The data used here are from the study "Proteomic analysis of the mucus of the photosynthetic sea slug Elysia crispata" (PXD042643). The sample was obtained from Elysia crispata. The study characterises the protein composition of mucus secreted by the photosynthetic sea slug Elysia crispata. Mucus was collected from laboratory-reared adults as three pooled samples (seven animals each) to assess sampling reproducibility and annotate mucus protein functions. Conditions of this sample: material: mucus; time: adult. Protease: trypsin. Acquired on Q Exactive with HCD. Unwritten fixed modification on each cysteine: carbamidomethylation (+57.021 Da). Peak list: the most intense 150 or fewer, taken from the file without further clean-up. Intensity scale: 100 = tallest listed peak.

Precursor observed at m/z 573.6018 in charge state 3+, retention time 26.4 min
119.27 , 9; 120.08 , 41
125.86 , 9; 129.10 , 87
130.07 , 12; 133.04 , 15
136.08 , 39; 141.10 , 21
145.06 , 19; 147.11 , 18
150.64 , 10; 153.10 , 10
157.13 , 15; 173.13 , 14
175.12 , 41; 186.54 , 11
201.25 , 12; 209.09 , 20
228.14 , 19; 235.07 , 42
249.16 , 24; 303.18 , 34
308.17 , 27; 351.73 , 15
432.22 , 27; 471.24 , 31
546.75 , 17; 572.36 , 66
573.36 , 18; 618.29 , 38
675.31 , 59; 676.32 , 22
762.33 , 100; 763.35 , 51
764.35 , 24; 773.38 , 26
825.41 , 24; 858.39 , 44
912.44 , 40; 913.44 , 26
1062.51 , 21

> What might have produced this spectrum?
GIHYLGCGVSGGEEGAR - high, 99%

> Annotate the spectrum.
762.33 → y8
675.31 → y7
858.39 → b8
175.12 → y1
136.08 → imm Y
618.29 → y6
303.18 → y3
471.24 → b4
308.17 → b3
432.22 → y4
676.32 → y7 iso1
145.06 → int SG
133.04 → imm C(cam)
153.10 → b2-18

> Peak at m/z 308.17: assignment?
m/z 308.17 is assigned as b3, that is, the first 3 residues (GIH), charge 1+.

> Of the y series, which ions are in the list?
y1, y3, y4, y6, y7 and y8.

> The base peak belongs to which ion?
Assignment for m/z 762.33: y8, i.e. the last 8 residues (SGGEEGAR), charge 1+.